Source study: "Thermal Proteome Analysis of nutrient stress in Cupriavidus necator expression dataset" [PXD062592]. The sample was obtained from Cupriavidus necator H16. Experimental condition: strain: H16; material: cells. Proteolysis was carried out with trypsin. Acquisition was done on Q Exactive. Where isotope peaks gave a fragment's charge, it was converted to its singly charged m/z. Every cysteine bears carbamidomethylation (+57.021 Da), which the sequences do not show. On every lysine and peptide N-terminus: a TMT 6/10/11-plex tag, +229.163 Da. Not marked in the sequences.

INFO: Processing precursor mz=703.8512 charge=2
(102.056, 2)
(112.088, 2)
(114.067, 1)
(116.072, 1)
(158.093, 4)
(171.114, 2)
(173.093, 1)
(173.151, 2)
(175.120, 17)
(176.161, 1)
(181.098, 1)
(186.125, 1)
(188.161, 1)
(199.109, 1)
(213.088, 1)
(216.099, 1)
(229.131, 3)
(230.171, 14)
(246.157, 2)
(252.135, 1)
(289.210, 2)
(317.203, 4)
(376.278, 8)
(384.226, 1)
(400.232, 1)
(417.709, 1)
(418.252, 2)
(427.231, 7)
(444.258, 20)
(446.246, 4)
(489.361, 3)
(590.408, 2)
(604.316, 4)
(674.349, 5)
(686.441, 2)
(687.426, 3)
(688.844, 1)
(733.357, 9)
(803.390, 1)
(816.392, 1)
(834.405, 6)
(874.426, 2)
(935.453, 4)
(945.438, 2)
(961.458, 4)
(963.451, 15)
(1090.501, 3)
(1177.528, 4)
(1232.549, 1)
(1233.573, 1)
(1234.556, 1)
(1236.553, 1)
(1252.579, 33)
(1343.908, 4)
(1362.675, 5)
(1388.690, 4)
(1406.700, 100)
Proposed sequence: SESAQ[Deamidated]TEPTAR - 0.99
Molecular formula: C54[13C]4H96N15[15N]O24; Precursor mass error: -0.7 ppm; From protein: Uncharacterized conserved protein (H16_A2820, Q0K7X3); Position in protein: 2-12; Organism: Cupriavidus necator; Neutral mass: 1405.688 Da
Peak identities: 175.120: y1, 246.157: y2, 444.258: y4, 674.349: y6, 803.390: y7, 874.426: y8, 961.458: y9, 1090.501: y10, 317.203: b1, 446.246: b2, 604.316: b4, 733.357: b5, 834.405: b6, 963.451: b7, 158.093: y1-NH3, 229.131: y2-NH3, 427.231: y4-NH3, 816.392: b6-H2O, 945.438: b7-H2O, 289.210: a1, 418.252: a2, 935.453: a7, 1406.700: p, 102.056: immonium E, 112.088: immonium R-NH3, 230.171: intact tag